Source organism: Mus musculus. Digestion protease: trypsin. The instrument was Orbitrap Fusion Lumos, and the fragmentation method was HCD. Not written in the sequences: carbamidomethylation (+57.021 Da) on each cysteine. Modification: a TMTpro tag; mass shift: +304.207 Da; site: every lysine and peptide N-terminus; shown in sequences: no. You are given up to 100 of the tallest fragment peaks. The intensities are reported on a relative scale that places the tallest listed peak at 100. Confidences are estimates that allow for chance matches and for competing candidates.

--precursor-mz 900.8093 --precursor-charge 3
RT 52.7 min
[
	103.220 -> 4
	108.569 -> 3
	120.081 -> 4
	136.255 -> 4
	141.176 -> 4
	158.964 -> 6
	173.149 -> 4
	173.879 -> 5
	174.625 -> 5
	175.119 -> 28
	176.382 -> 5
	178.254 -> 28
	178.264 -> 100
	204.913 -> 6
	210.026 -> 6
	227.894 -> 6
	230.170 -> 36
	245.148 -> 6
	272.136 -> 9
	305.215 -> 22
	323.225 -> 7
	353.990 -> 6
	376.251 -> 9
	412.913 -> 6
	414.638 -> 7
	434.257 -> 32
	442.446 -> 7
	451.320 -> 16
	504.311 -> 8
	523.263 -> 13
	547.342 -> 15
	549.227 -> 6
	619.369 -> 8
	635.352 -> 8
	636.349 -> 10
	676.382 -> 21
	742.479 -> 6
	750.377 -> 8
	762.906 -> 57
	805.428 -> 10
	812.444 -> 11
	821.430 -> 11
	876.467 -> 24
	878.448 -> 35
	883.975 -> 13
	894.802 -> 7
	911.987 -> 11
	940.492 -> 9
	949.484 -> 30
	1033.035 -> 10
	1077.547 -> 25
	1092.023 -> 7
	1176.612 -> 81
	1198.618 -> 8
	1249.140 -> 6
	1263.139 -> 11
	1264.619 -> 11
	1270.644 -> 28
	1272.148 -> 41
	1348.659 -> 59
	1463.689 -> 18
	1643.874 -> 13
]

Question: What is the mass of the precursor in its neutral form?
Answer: The m/z less the proton mass (1.00728), all multiplied by 3, is 2699.406 Da.

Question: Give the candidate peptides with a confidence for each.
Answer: ELEEKDGDVQAGANLSFNR, probability 0.99

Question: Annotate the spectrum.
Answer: 1176.612: y11, 1348.659: y13, 762.906: b8++, 878.448: y8, 434.257: b1, 949.484: y9, 175.119: y1, 1077.547: y10, 876.467: b10++, 305.215: whole tag, 676.382: b3, 1463.689: y14, 547.342: b2, 523.263: y4, 821.430: y7, 911.987: b11++, 812.444: b9++, 636.349: y5, 1033.035: b14++, 805.428: b4, 940.492: b12++, 272.136: y2-NH3, 619.369: b5++, 894.802: precursor-H2O+++, 120.081: Imm-F